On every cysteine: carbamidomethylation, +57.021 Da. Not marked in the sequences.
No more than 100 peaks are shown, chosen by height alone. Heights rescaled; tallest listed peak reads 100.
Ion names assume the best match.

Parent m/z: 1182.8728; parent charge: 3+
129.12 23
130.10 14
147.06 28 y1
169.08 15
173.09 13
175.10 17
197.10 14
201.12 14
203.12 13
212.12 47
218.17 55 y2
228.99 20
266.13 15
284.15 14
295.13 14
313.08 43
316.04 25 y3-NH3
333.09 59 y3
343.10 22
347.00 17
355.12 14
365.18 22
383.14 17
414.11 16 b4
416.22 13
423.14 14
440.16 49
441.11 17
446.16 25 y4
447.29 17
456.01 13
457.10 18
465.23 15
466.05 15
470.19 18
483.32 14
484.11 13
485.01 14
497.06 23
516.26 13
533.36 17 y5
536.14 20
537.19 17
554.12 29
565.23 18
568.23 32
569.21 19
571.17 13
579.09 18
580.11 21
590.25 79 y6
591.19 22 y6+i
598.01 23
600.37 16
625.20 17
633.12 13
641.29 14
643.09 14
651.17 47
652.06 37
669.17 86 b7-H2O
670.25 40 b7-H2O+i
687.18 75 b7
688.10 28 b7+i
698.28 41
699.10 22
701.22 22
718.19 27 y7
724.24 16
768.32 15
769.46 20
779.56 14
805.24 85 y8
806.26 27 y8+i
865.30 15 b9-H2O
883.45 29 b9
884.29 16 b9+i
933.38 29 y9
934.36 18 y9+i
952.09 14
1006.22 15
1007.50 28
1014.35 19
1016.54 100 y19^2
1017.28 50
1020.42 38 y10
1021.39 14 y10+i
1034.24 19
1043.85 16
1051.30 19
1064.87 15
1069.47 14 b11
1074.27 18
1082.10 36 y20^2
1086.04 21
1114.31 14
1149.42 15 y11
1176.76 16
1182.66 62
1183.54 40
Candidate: DSPNTTAPVSVSIDMPNLDQAEDESQSQGSIDAK
Chance of being right: 0.99
Close rivals: none
Modifications: none; Molecular formula: C144H232N40O62S; Bond coverage: 17 of 33; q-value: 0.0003; Protein match: LD15904p (pzg, Q9VP57); Location: 616-649; Organism: Drosophila melanogaster; Observed mass: 3545.597 Da

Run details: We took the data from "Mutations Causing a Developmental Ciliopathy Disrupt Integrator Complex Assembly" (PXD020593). Species listed for the study: Drosophila melanogaster and Homo sapiens. Sample details: strain: S2. The protein sample was treated with trypsin for digestion. Spectra were acquired on Orbitrap Fusion. MS2 resolution: low (0.5 m/z tolerance).